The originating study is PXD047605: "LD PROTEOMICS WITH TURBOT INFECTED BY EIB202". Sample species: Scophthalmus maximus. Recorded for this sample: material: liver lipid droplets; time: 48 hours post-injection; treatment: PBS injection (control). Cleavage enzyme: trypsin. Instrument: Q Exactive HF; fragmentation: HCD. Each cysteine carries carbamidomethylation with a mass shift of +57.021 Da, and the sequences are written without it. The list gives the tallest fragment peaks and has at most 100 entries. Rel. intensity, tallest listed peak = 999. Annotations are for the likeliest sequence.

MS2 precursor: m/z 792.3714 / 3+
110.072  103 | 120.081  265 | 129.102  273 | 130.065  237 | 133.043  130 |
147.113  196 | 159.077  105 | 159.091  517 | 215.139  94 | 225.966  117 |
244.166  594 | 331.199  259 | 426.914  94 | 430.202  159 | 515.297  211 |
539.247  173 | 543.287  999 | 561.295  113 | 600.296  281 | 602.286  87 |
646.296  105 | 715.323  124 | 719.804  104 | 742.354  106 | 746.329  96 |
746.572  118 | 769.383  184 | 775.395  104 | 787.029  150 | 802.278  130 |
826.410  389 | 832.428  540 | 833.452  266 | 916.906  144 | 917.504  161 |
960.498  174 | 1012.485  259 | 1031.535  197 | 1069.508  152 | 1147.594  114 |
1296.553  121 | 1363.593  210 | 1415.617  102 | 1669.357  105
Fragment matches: 147.113: y1; 244.166: y2; 561.295: y5; 832.428: y8; 960.498: y9; 1031.535: y10; 1363.593: y13; 916.906: y17(2+); 430.202: b4; 543.287: b5; 769.383: b7; 826.410: b8; 1012.485: b9; 1069.508: b10; 1415.617: b13; 129.102: y1-H2O; 159.077: int GT; 215.139: int TI; 133.043: imm C(cam); 159.091: imm W
Peptide call: RGDTIPEGWGCDAQGTLTTDPK - 99%
Mods: only the fixed ones
Molecular formula: C99H155N29O37S
Share of listed intensity explained: 60%
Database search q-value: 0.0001